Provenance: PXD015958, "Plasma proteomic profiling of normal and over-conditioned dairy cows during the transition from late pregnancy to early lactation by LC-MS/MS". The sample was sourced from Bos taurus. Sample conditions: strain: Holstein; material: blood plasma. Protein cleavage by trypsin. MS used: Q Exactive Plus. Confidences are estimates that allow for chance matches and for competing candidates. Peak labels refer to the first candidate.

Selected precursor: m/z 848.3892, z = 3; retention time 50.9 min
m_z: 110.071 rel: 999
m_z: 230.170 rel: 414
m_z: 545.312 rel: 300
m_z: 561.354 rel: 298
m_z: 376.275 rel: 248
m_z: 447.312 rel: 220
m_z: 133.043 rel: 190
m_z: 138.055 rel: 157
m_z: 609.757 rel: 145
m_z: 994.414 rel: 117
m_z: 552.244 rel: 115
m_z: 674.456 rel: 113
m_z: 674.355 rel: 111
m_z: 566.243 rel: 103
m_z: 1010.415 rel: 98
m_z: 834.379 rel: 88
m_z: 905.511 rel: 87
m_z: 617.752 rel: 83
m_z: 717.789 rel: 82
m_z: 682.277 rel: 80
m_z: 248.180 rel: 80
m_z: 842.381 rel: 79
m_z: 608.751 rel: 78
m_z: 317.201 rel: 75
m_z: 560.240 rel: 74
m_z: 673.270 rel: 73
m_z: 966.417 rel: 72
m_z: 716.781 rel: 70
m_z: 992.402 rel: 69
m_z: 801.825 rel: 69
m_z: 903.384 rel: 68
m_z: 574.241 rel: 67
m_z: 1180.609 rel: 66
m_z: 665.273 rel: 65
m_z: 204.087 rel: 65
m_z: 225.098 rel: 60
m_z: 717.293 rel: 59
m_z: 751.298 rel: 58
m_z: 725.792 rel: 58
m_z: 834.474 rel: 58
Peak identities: [(376.275, "y1"), (447.312, "y2"), (561.354, "y3"), (834.474, "y5"), (905.511, "y6"), (1180.609, "y9"), (317.201, "b1"), (545.312, "b3"), (674.355, "b4"), (834.379, "b5"), (994.414, "b6"), (574.241, "b7++"), (617.752, "b8++"), (682.277, "b9++"), (725.792, "b10++"), (608.751, "b8-H2O++"), (673.270, "b9-H2O++"), (716.781, "b10-H2O++"), (966.417, "a6"), (842.381, "precursor-H2O+++"), (110.071, "imm. H"), (133.043, "imm. C(cam)"), (230.170, "whole tag")]
Likeliest peptide: [+229.1629]-SLDEC[+57.0215]C[+57.0215]H[+15.9949]SESSTAC[+57.0215]LNAK[+229.1629]
Posterior probability: 70%